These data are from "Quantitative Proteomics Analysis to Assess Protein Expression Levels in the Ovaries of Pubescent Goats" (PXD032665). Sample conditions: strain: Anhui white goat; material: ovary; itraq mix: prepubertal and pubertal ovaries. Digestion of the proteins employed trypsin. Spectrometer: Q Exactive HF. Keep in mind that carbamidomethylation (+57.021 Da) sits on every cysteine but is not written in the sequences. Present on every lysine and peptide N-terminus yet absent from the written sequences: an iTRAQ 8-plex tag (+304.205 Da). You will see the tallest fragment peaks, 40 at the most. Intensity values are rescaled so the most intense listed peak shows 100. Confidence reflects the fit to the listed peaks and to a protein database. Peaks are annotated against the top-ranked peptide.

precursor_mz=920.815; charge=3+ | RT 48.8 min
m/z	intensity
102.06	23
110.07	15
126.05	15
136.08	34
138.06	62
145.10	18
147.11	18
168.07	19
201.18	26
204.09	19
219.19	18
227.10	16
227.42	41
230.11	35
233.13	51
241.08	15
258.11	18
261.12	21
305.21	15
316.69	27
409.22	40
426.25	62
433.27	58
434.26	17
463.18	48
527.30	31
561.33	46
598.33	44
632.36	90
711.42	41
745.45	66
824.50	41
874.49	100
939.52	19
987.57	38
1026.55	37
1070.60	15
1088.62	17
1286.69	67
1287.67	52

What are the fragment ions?
immonium E 102.06; immonium Y 136.08; int EP 227.10; int TQ 230.11; int PY-CO 233.13; int PY 261.12; tag ion 305.21; y4-NH3 409.22; y4 426.25; b1 433.27; y5 527.30; b2 561.33; y6 598.33; b3 632.36; y7 711.42; b4 745.45; y8 824.50; b5 874.49; y9 939.52; b6 987.57; y10 1026.55; b7-H2O 1070.60; b7 1088.62

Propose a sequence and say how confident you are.
1. QQAIELTQEEPYSDIIATPGPR [0.99]

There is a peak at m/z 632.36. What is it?
The ion observed at m/z 632.36 is b3. It represents the first 3 residues (QQA), charge 1+.